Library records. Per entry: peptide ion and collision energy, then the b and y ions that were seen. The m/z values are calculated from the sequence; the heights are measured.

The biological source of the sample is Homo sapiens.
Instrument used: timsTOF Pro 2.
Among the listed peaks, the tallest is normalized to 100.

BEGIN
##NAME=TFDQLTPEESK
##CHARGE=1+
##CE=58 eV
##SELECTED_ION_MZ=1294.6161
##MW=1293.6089
ProductMz,INTENSITY,annotation
364.150,100,b3
589.283,88,y5
605.293,63,b5
492.230,54,y4
690.330,53,y6
1148.511,47,b10
931.473,46,y8
1046.500,42,y9
803.393,37,b7
492.209,25,b4
803.415,18,y7
END

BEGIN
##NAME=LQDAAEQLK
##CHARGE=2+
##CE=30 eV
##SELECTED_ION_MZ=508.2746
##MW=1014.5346
ProductMz,INTENSITY,annotation
774.399,100,y7
588.335,30,y5
388.255,28,y3
517.298,26,y4
499.251,26,b5
659.372,24,y6
242.150,18,b2
628.294,16,b6
260.197,11,y2
357.177,10,b3
756.352,9,b7
902.458,7,y8
428.214,7,b4
END

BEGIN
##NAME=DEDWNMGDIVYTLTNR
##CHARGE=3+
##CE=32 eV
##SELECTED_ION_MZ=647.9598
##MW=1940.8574
ProductMz,INTENSITY,annotation
503.294,100,y4
245.077,87,b2
767.405,65,y6
604.341,62,y5
660.226,61,b5
360.104,59,b3
963.315,55,b8
546.183,54,b4
791.266,22,b6
866.473,14,y7
END

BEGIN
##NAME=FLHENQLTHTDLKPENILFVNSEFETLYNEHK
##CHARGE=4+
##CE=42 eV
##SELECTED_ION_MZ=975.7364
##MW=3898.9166
ProductMz,INTENSITY,annotation
611.304,100,b10^2
904.452,91,y7
590.785,78,y9^2
527.261,72,b4
789.407,72,b13^2
690.321,66,y5
1016.018,36,b17^2
769.363,19,b6
527.257,17,y4
641.304,17,b5
END

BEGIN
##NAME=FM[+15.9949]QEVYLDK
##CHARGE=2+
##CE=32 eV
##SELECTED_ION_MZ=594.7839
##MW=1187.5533
ProductMz,INTENSITY,annotation
375.224,100,y3
262.140,93,y2
423.170,80,b3
538.287,76,y4
894.457,71,y7
295.111,69,b2
552.212,63,b4
637.356,41,y5
1041.492,39,y8
766.398,19,y6
END

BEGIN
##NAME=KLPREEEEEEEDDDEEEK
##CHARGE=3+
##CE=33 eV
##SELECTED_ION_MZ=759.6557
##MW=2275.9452
ProductMz,INTENSITY,annotation
504.686,100,y8^2
570.780,94,b9^2
506.259,93,b8^2
649.268,83,y5
1065.927,81,b17^2
635.302,74,b10^2
1001.406,65,b16^2
1008.364,63,y8
242.186,61,b2
534.241,61,y4
1018.390,59,y16^2
1140.553,59,b9
1011.511,57,b8
405.198,52,y3
569.207,50,y9^2
757.336,43,b12^2
879.321,37,y7
882.468,22,b7
764.294,19,y6
1137.407,19,y9
END

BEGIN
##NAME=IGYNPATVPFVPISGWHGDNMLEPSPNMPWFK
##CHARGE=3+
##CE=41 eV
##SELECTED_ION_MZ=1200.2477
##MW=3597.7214
ProductMz,INTENSITY,annotation
616.309,100,b6
545.272,98,b5
448.219,93,b4
816.425,87,b8
334.176,56,b3
1392.159,44,y24^2
577.313,43,y4
717.357,41,b7
1220.564,28,y21^2
1006.482,20,y8
END

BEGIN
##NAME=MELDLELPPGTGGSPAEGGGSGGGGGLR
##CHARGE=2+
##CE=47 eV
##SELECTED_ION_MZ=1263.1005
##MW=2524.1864
ProductMz,INTENSITY,annotation
731.328,100,b6
844.412,54,b7
717.364,37,y9
941.465,36,b8
602.285,17,b5
END